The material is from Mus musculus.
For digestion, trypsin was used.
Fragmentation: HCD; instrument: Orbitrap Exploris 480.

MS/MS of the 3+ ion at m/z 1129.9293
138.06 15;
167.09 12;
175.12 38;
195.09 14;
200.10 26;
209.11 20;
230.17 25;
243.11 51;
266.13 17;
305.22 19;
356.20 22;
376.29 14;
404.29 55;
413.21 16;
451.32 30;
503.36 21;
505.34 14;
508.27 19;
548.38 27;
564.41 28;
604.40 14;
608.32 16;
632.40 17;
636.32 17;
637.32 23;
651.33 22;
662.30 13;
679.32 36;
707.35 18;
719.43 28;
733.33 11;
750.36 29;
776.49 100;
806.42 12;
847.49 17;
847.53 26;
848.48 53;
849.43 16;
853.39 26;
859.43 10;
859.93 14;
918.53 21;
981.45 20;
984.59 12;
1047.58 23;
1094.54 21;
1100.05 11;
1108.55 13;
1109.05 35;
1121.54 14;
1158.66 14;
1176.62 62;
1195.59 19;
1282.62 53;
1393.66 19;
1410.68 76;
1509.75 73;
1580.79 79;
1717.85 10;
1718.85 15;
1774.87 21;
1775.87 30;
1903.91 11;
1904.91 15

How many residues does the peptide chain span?
26 amino acid residues.

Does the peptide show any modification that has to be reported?
Yes, a TMTpro tag on the N-terminus and a TMTpro tag on K26.

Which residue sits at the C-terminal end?
Lysine (K)

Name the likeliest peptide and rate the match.
(tmtpro)-VTVDQAEEPTVDQAEEAISSHAPDLK(tmtpro)
Confidence in the match: almost certain, 99%

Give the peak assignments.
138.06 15 unassigned;
167.09 12 unassigned;
175.12 38 unassigned;
195.09 14 unassigned;
200.10 26 unassigned;
209.11 20 unassigned;
230.17 25 unassigned;
243.11 51 unassigned;
266.13 17 unassigned;
305.22 19 whole tag;
356.20 22 unassigned;
376.29 14 a1;
404.29 55 b1;
413.21 16 int PTVD;
451.32 30 y1;
503.36 21 unassigned;
505.34 14 b2;
508.27 19 unassigned;
548.38 27 unassigned;
564.41 28 y2;
604.40 14 b3;
608.32 16 unassigned;
632.40 17 unassigned;
636.32 17 unassigned;
637.32 23 unassigned;
651.33 22 unassigned;
662.30 13 unassigned;
679.32 36 unassigned;
707.35 18 unassigned;
719.43 28 b4;
733.33 11 unassigned;
750.36 29 unassigned;
776.49 100 y4;
806.42 12 unassigned;
847.49 17 b5;
847.53 26 y5;
848.48 53 unassigned;
849.43 16 unassigned;
853.39 26 unassigned;
859.43 10 unassigned;
859.93 14 unassigned;
918.53 21 b6;
981.45 20 unassigned;
984.59 12 y6;
1047.58 23 b7;
1094.54 21 unassigned;
1100.05 11 unassigned;
1108.55 13 unassigned;
1109.05 35 unassigned;
1121.54 14 unassigned;
1158.66 14 y8;
1176.62 62 b8;
1195.59 19 unassigned;
1282.62 53 unassigned;
1393.66 19 unassigned;
1410.68 76 unassigned;
1509.75 73 unassigned;
1580.79 79 unassigned;
1717.85 10 unassigned;
1718.85 15 unassigned;
1774.87 21 unassigned;
1775.87 30 unassigned;
1903.91 11 unassigned;
1904.91 15 unassigned

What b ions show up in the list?
b1, b2, b3, b4, b5, b6, b7 and b8.